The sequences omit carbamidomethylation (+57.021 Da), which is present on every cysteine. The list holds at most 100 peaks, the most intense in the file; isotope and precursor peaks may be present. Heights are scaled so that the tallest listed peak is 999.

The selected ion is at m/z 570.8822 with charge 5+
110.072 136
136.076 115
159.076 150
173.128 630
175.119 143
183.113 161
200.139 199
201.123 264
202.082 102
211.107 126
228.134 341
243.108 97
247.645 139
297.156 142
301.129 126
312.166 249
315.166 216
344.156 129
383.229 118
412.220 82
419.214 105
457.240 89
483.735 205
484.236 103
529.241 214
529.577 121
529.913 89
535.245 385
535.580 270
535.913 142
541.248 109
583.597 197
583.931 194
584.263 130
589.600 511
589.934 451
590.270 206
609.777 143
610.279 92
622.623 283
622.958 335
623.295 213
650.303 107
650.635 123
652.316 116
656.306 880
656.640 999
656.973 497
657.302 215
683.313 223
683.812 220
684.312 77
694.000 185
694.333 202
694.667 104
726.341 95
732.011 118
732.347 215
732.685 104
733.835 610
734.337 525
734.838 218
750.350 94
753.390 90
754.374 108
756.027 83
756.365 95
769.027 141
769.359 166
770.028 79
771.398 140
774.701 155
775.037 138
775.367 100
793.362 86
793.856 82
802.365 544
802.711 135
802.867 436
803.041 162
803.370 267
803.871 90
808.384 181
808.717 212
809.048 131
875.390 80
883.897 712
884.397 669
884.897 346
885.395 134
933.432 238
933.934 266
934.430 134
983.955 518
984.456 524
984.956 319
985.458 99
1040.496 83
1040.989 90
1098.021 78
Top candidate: INSLTGANITVYHTFHDEVDEYRR
Probability: 0.99
Mods: none | Theoretical neutral mass: 2849.3733 Da | Mass error: +0.5 ppm | Bonds covered: 19 of 23 | From protein: DNA-dependent metalloprotease SPRTN (SPRTN, Q9H040) | Position in protein: 141-164 | Organism: Homo sapiens
Annotation: 110.072: H immonium; 136.076: Y immonium; 159.076: int(TG); 173.128: int(SL-CO); 175.119: y1; 183.113: int(SL-H2O); 200.139: a2; 201.123: int(SL); 202.082: int(NS); 211.107: b2-NH3; 228.134: b2; 243.108: int(GAN); 247.645: y3++; 297.156: b3-H2O; 301.129: int(YH); 312.166: y4++; 315.166: b3; 344.156: int(TGAN); 419.214: y6++; 483.735: y7++; 484.236: y7++ isotope; 535.245: y12+++; 535.580: y12+++ isotope; 535.913: y12+++ 2nd isotope; 541.248: y8++; 589.600: y13+++; 589.934: y13+++ isotope; 590.270: y13+++ 2nd isotope; 609.777: y9++; 610.279: y9++ isotope; 622.623: y14+++; 622.958: y14+++ isotope; 623.295: y14+++ 2nd isotope; 656.306: y15+++; 656.640: y15+++ isotope; 656.973: y15+++ 2nd isotope; 657.302: y15+++ 3rd isotope; 683.313: y10++; 683.812: y10++ isotope; 684.312: y10++ 2nd isotope; 694.000: y16+++; 694.333: y16+++ isotope; 694.667: y16+++ 2nd isotope; 732.011: y17+++; 732.347: y17+++ isotope; 732.685: y17+++ 2nd isotope; 733.835: y11++; 734.337: y11++ isotope; 734.838: y11++ 2nd isotope; 753.390: b8-H2O; 754.374: b8-NH3; 771.398: b8; 774.701: y19+++; 775.037: y19+++ isotope; 775.367: y19+++ 2nd isotope; 793.362: y12-H2O++; 802.365: y12++; 802.867: y12++ isotope; 803.370: y12++ 2nd isotope; 803.871: y12++ 3rd isotope; 808.384: y20+++; 808.717: y20+++ isotope; 809.048: y20+++ 2nd isotope; 883.897: y13++; 884.397: y13++ isotope; 884.897: y13++ 2nd isotope; 885.395: y13++ 3rd isotope; 933.432: y14++; 933.934: y14++ isotope; 934.430: y14++ 2nd isotope; 983.955: y15++; 984.456: y15++ isotope; 984.956: y15++ 2nd isotope; 985.458: y15++ 3rd isotope; 1040.496: y16++; 1040.989: y16++ isotope

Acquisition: Species: Homo sapiens. Proteins were proteolysed with trypsin. Method used for fragmentation: HCD.